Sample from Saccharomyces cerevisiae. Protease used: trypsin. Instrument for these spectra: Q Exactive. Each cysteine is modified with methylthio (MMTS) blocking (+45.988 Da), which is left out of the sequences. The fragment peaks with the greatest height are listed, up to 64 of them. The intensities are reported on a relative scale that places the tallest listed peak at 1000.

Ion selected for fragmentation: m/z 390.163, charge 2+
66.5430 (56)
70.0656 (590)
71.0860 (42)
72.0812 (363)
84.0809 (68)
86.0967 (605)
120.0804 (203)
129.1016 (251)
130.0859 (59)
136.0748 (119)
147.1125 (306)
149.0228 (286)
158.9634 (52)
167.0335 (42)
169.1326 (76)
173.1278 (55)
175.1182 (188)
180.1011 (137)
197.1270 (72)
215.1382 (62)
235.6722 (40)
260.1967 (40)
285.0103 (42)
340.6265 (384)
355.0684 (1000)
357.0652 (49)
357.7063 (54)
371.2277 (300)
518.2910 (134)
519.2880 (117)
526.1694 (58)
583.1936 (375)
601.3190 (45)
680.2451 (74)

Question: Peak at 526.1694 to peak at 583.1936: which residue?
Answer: The residue mass of glycine (G) is 57.0215, which matches the gap of 57.0242.

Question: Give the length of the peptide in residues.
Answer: It contains 7 residues.

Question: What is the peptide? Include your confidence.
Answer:
- VPGCSDR, probability 95%

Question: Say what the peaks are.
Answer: 70.0656 [imm(P)]; 72.0812 [imm(V)]; 169.1326 [a2]; 175.1182 [y1]; 197.1270 [b2]; 340.6265 [y6^2]; 526.1694 [y4]; 583.1936 [y5]; 680.2451 [y6]

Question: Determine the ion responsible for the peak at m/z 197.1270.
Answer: The peak at m/z 197.1270 is b2: the first 2 residues (VP), charge 1+.

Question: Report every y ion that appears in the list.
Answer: y1, y4, y5 and y6.

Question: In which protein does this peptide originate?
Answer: Heterogeneous nuclear rnp K-like protein 2 (HEK2, P38199), residues 83 to 89.